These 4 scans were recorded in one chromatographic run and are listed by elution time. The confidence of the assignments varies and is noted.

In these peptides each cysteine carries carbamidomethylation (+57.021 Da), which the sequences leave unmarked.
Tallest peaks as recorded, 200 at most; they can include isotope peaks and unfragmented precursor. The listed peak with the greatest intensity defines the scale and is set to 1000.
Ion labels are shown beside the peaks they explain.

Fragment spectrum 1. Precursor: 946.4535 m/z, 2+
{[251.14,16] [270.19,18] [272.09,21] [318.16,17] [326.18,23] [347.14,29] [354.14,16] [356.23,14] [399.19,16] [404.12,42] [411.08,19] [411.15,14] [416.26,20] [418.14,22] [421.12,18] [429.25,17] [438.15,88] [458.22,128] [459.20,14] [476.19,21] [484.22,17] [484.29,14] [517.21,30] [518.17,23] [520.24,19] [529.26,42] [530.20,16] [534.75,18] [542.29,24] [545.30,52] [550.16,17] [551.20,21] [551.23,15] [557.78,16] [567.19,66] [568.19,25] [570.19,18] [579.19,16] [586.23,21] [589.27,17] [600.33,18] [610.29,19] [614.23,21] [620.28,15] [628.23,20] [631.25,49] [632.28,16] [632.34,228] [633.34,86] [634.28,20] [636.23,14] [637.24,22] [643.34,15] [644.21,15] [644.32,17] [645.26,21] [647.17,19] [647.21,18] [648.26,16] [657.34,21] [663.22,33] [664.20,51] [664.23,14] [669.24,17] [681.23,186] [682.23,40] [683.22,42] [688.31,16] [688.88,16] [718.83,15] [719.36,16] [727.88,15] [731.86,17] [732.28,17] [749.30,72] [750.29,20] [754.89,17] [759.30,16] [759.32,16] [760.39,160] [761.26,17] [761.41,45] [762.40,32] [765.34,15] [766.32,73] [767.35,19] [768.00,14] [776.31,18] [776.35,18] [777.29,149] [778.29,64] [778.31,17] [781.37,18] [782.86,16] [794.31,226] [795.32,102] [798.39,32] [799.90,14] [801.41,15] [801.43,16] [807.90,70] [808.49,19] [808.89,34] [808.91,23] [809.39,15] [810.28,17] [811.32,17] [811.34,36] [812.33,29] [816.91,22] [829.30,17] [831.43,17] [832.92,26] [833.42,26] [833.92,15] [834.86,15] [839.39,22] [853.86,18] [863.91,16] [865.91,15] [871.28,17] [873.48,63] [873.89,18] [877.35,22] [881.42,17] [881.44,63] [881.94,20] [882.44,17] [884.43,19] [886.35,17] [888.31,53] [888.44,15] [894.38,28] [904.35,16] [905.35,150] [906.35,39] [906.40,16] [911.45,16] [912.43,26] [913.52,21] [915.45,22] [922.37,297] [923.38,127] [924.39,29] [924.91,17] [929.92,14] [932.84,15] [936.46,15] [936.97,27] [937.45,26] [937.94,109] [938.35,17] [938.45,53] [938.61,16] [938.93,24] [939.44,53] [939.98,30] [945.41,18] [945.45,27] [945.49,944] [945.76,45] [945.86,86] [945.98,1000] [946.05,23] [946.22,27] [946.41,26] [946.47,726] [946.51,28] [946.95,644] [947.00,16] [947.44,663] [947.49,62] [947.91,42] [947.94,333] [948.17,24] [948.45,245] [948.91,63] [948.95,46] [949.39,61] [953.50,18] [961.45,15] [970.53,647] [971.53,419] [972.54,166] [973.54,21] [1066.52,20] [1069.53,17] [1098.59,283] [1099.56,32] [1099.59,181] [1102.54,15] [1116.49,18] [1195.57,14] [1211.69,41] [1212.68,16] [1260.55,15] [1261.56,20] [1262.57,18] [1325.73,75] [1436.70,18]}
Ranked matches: no reliable match

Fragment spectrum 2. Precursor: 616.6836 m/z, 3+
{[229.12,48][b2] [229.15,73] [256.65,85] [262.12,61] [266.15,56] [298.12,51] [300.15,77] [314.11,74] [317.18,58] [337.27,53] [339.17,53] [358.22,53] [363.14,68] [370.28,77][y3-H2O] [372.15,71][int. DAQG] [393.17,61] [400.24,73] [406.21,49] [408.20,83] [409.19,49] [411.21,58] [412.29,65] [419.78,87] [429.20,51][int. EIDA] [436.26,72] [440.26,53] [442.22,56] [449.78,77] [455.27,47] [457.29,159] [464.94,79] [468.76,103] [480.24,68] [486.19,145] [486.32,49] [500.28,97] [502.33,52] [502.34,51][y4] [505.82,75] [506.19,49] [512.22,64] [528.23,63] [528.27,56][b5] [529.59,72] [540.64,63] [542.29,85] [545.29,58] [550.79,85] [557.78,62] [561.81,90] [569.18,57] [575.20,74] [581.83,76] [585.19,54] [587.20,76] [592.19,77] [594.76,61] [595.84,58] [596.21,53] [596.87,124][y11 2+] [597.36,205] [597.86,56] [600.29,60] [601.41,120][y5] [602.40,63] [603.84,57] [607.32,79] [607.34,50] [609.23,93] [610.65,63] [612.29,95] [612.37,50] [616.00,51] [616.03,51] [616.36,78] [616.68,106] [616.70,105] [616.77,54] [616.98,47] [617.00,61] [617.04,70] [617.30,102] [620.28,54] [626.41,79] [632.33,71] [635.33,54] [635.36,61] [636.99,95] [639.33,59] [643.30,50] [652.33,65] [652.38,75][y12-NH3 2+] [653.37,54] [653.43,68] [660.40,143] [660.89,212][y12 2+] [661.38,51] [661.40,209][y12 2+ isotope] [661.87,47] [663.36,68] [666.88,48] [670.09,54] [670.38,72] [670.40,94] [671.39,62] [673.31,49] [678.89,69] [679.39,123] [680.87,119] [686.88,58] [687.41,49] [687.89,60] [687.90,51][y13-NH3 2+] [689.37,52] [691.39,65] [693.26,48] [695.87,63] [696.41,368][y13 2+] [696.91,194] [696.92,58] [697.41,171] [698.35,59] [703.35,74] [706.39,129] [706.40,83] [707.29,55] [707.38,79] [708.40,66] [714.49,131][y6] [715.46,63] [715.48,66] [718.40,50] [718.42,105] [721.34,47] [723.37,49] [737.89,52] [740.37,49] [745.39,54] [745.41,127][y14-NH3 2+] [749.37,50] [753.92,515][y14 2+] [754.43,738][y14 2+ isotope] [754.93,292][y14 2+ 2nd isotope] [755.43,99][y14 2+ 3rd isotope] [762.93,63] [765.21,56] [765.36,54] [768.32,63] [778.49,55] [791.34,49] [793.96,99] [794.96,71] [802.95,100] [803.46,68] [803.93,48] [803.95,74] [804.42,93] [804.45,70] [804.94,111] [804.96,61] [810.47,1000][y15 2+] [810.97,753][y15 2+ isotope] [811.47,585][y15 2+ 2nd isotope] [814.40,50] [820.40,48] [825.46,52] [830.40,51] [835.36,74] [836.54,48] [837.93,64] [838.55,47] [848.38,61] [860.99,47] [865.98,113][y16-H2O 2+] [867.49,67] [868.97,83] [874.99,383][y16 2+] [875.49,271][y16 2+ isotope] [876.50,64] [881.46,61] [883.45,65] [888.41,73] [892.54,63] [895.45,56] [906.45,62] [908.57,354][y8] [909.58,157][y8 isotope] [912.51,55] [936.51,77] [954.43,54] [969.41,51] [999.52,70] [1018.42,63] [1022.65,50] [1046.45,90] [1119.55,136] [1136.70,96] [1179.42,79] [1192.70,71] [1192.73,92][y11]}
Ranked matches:
1. VEIDAQGNLGHIVNIKK - confident

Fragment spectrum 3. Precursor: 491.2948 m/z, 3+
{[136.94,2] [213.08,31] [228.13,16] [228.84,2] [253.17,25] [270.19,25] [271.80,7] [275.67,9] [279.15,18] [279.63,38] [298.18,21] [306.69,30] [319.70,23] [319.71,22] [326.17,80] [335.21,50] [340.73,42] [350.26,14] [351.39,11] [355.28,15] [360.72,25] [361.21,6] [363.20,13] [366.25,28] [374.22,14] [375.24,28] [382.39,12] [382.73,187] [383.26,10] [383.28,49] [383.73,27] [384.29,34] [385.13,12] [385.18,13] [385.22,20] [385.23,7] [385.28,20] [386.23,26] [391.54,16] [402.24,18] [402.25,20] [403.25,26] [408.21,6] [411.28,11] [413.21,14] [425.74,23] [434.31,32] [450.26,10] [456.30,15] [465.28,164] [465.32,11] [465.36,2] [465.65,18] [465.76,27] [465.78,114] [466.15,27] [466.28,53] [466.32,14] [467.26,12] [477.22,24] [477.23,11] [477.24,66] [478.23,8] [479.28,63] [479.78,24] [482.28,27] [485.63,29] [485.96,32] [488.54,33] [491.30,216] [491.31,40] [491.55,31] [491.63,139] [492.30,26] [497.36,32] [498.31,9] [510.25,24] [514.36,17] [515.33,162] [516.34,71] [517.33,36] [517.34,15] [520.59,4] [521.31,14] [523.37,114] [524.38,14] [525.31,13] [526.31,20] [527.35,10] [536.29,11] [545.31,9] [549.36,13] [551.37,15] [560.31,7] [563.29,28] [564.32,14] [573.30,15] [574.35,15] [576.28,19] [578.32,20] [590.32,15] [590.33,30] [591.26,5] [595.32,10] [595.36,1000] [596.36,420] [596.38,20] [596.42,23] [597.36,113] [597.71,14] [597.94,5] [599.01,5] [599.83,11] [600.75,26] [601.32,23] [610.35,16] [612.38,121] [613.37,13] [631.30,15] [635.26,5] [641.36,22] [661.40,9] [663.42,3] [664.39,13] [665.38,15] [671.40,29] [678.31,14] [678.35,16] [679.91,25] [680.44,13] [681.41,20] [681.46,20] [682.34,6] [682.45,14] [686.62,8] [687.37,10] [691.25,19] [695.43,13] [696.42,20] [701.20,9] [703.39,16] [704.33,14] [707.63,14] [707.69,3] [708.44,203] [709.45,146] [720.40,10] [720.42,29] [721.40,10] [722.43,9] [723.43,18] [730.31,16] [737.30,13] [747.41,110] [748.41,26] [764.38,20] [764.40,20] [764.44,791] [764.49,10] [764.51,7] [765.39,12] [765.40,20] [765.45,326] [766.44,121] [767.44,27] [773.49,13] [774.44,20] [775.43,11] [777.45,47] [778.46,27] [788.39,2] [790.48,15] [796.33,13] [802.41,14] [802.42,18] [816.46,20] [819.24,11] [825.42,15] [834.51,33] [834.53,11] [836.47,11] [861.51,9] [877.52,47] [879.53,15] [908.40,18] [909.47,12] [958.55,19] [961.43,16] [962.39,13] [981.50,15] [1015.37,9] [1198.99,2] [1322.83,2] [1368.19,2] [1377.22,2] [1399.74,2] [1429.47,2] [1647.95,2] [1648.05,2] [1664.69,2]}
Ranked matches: no peptide assigned

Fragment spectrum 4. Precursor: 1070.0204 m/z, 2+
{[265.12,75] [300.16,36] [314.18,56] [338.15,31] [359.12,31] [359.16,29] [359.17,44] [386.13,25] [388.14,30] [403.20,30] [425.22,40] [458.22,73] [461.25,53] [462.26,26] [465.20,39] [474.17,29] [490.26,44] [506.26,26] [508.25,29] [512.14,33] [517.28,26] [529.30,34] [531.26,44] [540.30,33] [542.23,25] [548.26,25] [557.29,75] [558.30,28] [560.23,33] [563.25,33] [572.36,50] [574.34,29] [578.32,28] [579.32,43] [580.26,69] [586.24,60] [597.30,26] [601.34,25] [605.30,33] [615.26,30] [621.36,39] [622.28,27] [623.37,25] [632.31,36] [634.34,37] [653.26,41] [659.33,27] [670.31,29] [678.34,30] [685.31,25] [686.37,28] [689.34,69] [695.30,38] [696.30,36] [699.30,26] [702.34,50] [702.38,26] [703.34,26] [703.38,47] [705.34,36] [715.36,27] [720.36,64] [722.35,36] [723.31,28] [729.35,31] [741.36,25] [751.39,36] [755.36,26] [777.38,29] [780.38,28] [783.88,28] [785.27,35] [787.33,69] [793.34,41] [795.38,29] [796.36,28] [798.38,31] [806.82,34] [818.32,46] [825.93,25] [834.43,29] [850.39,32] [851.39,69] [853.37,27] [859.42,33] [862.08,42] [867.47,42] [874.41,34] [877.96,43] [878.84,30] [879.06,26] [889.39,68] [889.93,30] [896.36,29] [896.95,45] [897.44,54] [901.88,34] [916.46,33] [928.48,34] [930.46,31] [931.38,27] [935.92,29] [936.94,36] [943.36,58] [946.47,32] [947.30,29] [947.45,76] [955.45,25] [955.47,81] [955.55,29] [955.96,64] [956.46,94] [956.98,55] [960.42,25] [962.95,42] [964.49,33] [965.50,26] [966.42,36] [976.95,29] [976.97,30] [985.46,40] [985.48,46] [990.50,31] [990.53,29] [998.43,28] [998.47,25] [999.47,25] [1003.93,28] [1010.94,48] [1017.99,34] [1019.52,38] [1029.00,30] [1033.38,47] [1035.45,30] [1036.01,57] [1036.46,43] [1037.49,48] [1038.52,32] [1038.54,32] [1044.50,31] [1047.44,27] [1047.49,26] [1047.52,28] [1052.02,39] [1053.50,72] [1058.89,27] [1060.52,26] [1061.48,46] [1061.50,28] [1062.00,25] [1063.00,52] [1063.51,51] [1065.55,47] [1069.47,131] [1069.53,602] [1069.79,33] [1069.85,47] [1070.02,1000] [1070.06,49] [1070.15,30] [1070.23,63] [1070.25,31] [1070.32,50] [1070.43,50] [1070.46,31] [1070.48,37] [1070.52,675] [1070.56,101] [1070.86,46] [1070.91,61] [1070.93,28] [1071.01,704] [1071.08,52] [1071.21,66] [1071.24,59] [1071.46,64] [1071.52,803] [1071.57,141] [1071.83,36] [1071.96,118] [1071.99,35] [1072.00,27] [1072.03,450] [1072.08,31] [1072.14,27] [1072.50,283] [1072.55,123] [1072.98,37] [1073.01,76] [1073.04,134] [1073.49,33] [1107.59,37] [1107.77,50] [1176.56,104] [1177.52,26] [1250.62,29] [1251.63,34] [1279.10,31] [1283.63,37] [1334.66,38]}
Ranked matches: none found
Several fragments fit a peptide of similar m/z: AVVGETYMLTQDEELWQK (2+), giving y3 at 461.25; b6 at 557.29; y4 at 574.34; y5 at 703.38; b7 at 720.36; b8 at 851.39; b9 at 964.49; y9 at 1176.56

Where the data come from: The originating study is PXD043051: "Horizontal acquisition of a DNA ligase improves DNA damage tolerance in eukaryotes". Sample source (organism): Adineta vaga. Sample conditions: material: whole animal soluble protein extract. Cleaved with trypsin. Instrument = timsTOF Pro.